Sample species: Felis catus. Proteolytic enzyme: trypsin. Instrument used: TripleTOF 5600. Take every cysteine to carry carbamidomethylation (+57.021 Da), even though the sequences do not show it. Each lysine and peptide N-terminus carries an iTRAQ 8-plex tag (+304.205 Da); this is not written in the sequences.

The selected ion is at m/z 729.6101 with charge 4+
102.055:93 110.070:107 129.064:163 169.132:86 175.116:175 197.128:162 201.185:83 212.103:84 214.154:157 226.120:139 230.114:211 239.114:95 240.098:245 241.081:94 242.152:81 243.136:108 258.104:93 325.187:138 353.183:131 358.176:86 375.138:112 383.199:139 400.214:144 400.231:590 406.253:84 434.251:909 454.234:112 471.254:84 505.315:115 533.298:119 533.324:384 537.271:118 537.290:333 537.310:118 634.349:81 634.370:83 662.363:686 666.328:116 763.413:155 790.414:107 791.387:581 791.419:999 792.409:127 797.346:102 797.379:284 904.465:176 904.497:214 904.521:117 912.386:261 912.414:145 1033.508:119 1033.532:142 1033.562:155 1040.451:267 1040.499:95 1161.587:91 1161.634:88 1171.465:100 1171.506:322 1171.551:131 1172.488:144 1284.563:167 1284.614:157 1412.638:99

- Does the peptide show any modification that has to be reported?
  The answer is no.

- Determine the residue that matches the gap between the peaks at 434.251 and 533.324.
  The observed gap, 99.073, agrees with the residue mass of valine (V), 99.068.

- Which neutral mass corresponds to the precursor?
  Multiplying (m/z − 1.00728) by 4 gives a neutral mass of 2914.411 Da.

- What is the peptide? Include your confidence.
  EVEELEQLTQQLMQDMEHPQR [almost certain]

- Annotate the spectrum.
  m/z 791.419: b4
m/z 434.251: b1
m/z 662.363: b3
m/z 400.231: y3
m/z 533.324: b2
m/z 537.290: y4
m/z 1171.506: y9
m/z 797.379: y6
m/z 1040.451: y8
m/z 912.386: y7
m/z 904.497: b5
m/z 230.114: int(TQ)
m/z 175.116: y1
m/z 1284.563: y10
m/z 763.413: a4
m/z 1033.532: b6
m/z 383.199: y3-NH3
m/z 226.120: int(PQ)
m/z 666.328: y5
m/z 110.070: imm H
m/z 1412.638: y11
m/z 102.055: imm E
m/z 1161.587: b7
m/z 406.253: a1
m/z 471.254: int(QLTQ)
m/z 212.103: int(TQ-H2O)
m/z 634.370: a3

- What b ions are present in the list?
  b1, b2, b3, b4, b5, b6 and b7.

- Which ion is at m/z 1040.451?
  m/z 1040.451, ion y8, the last 8 residues (QDMEHPQR), charge 1+.